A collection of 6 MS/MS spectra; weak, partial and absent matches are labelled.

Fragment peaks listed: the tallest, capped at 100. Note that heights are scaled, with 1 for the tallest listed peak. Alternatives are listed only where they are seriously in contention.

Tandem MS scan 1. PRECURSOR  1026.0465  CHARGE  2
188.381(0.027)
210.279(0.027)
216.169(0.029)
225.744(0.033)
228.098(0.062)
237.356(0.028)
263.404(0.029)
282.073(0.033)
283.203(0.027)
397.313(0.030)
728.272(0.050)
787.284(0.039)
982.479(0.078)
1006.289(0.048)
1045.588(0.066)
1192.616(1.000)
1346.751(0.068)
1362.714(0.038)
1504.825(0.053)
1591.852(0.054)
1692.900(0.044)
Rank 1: ASSITSGTSTINDLQTLITK [strong]
Intensity explained: 19%
Cleavages seen: 5 of 19
Order not fixed by the main ion series: A1-I4, G7-T8, S9-I11, N12-K20
Labelled peaks: b3-H2O = 228.10, y9 = 1045.59, y12 = 1346.75, y14 = 1504.83, y15 = 1591.85, y16 = 1692.90

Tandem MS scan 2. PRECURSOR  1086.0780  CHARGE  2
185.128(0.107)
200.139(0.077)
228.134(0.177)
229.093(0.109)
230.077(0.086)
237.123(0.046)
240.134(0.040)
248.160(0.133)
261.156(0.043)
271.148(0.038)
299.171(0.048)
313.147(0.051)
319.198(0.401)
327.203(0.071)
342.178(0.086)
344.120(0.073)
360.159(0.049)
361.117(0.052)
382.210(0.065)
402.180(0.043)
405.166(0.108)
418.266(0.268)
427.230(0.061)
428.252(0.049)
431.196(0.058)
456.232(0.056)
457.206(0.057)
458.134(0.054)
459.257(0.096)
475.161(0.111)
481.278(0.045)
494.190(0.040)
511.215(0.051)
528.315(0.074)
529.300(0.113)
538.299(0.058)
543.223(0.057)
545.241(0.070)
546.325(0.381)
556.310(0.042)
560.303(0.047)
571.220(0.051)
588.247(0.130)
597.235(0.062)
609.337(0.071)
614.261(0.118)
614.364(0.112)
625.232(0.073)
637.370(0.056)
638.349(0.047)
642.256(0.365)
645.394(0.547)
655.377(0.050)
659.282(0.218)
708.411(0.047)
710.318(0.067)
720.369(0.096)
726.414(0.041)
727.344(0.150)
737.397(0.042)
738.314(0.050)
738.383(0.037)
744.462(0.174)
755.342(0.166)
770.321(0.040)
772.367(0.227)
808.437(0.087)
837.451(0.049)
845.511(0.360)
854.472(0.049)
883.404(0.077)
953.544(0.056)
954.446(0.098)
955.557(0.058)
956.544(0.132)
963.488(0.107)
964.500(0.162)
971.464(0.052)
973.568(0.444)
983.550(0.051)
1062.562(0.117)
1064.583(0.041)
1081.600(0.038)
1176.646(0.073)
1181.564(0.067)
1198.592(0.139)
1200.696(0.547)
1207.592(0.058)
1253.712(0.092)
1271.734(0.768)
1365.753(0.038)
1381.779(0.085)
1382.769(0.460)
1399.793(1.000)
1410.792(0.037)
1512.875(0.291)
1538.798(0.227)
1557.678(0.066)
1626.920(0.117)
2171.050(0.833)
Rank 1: ALMDNNIQANIQTVVQVATK [very strong]
Intensity explained: 67%
Cleavages seen: 15 of 19
Order not fixed by the main ion series: A1-L2, M3-D4, N10-I11, T19-K20
Labelled peaks: b2 = 185.13, internal NI-CO = 200.14, internal NI = 228.13, internal NN = 229.09, internal DN = 230.08, y2 = 248.16, internal ANI = 299.17, y3 = 319.20, internal VVQ = 327.20, internal NNI = 342.18, internal DNN = 344.12, internal LMD = 360.16, internal MDN = 361.12, y4 = 418.27, internal NIQA = 427.23, internal QTVV = 428.25, b4 = 431.20, internal DNNI = 457.21, internal MDNN = 475.16, y5-H2O = 528.32, y5-NH3 = 529.30, b5 = 545.24, y5 = 546.33, b6-NH3 = 642.26, y6 = 645.39, b6 = 659.28, y7 = 744.46, b7-NH3 = 755.34, b7 = 772.37, y8 = 845.51, b8-NH3 = 883.40, y9-H2O = 955.56, y9-NH3 = 956.54, b9 = 971.46, y9 = 973.57, b11-NH3 = 1181.56, b11 = 1198.59, y11 = 1200.70, y12-H2O = 1253.71, y12 = 1271.73, y13-H2O = 1381.78, y13-NH3 = 1382.77, y13 = 1399.79, y14 = 1512.88, y15 = 1626.92

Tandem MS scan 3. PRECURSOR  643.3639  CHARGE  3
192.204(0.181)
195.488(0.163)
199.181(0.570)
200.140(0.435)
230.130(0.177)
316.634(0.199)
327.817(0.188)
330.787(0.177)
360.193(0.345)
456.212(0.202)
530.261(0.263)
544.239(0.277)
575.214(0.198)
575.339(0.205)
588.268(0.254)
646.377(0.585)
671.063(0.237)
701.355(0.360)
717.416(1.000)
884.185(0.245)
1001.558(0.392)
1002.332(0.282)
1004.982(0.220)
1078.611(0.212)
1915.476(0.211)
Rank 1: IIPM(ox)ETLIGNIAAILSDK [strong]
Intensity explained: 44%
Cleavages seen: 5 of 17
Order not fixed by the main ion series: I1-T6, G9-I11, I14-K18
Labelled peaks: a2 = 199.18, y5 = 575.34, internal PM(ox)ETL = 588.27, y6 = 646.38, b6 = 701.36, y7 = 717.42, y10 = 1001.56

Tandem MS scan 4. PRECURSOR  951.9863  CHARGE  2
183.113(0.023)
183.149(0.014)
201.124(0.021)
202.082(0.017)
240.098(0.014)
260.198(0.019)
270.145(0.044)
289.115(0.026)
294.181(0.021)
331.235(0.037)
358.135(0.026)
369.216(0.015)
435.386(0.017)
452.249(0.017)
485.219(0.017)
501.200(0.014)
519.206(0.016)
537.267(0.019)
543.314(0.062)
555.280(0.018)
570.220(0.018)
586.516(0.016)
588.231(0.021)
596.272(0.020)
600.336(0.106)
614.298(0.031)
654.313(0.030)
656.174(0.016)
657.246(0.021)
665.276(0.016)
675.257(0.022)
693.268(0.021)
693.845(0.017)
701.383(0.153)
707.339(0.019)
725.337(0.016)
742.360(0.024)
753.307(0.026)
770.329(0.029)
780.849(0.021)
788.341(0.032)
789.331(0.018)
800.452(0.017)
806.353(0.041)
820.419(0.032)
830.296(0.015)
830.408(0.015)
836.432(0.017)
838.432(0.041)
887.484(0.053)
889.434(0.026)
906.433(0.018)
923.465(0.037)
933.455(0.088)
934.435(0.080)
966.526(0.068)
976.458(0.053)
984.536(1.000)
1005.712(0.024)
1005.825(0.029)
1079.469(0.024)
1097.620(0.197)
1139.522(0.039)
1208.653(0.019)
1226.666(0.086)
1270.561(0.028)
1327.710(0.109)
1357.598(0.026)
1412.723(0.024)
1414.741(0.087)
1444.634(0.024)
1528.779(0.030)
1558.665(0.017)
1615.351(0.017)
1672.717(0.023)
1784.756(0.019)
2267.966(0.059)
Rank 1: ISSSNSTEIPSVTGPDALK [very strong]
Intensity explained: 62%
Cleavages seen: 14 of 18
Order not fixed by the main ion series: I1-S2, P15-D16, L18-K19
Labelled peaks: b2-H2O = 183.11, b2 = 201.12, internal SN = 202.08, y2 = 260.20, b3-H2O = 270.15, internal SSN = 289.12, y3 = 331.24, y5 = 543.31, y6 = 600.34, y7 = 701.38, b8-H2O = 788.34, b8-NH3 = 789.33, y8 = 800.45, b8 = 806.35, y9 = 887.48, y10-H2O = 966.53, y10 = 984.54, y11 = 1097.62, y12-H2O = 1208.65, y12 = 1226.67, y13 = 1327.71, y14 = 1414.74, y15 = 1528.78

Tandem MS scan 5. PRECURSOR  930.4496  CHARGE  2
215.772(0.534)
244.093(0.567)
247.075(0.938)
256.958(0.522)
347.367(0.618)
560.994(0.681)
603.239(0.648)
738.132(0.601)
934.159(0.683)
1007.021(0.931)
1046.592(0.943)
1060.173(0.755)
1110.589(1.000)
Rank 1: DMFDQIIQFTDM(ox)VIK [weak]
Labelled peaks: b2 = 247.08, y9-CH4SO = 1046.59, y9 = 1110.59

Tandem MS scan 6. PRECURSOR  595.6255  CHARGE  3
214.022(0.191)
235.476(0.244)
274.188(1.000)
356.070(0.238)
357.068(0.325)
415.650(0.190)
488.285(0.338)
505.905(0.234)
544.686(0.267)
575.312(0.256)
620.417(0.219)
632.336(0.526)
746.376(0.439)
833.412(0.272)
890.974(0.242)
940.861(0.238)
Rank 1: KVTSSTSSSSSNGSVDVR [strong]
Intensity explained: 54%
Cleavages seen: 6 of 17
Order not fixed by the main ion series: K1-S10, V15-D16, V17-R18
Labelled peaks: y2 = 274.19, y4 = 488.29, y5 = 575.31, y6 = 632.34, y7 = 746.38, y8 = 833.41

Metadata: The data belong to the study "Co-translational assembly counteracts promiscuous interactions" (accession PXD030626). The sample was sourced from Saccharomyces cerevisiae. Cleaved with trypsin. Mass spectrometer used: Orbitrap Fusion Lumos. Fragments with a clear isotope pattern were recalculated as singly charged ions.